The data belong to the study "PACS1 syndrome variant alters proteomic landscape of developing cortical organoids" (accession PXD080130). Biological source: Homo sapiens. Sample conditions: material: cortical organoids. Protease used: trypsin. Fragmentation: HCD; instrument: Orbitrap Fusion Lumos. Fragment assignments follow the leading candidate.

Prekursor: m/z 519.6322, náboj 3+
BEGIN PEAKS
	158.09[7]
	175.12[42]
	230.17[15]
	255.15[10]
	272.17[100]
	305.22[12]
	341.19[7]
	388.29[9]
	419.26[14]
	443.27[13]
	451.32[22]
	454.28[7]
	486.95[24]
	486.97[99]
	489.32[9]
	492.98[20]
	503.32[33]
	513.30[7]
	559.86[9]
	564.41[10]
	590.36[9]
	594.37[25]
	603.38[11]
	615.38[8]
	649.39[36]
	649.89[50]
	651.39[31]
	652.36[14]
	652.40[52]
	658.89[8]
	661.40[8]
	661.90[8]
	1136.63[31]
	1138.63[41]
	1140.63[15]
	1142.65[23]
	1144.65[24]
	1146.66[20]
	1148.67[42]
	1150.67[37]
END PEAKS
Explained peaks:
- y2, 272.17
- parent-H3PO4^3, 486.97
- y1, 175.12
- y7, 1138.63
- b5^2, 503.32
- b7-H3PO4^2, 594.37
- b2, 419.26
- whole tag, 305.22
- y2-NH3, 255.15
- b6^2, 559.86
- y4-H3PO4, 454.28
- y3-H3PO4, 341.19
- y1-NH3, 158.09
Best match: [TMTpro]-GGPGK[TMTpro]LS[Phospho]PR 99%
Chemical formula: C53[13C]14H116N15[15N]4O20P; Calculated monoisotopic mass: 1555.8733 Da; Precursor error: +1.0 ppm; Explained intensity: 42%; Backbone bonds with an ion: 5 of 8; Observed mass: 1555.875 Da; Residues whose order the peaks leave open: G1-G2, P3-K5